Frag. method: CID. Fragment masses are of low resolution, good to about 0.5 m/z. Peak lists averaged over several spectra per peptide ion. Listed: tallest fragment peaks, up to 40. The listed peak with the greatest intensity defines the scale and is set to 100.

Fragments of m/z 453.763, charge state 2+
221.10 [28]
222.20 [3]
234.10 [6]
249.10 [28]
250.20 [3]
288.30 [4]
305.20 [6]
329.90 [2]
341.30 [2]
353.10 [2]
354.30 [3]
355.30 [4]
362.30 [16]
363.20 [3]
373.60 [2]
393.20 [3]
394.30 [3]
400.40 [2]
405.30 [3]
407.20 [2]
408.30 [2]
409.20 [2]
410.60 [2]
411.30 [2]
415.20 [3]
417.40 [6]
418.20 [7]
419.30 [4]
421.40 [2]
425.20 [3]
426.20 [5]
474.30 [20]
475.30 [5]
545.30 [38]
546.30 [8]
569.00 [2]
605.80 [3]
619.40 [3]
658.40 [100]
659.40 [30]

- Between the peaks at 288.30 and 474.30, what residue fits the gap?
  The two peaks differ by 186.00; this matches tryptophan (W), residue mass 186.08.

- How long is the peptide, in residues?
  7 residues in total.

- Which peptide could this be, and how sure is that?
  TFLAWIR
Assignment confidence: 95%
Other possibilities: n/a

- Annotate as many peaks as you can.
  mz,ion
221.10,a2+
249.10,b2+
288.30,y2+
362.30,b3+
363.20,b3+ isotope
405.30,a4+
415.20,b4-H2O+
474.30,y3+
475.30,y3+ isotope
545.30,y4+
546.30,y4+ isotope
619.40,b5+
658.40,y5+
659.40,y5+ isotope

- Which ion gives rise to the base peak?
  m/z 658.40 is y5+: the last 5 residues (LAWIR), charge 1+.

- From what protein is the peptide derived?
  Inner membrane protein YidH (yidH, P0ADM0), residues 21 to 27.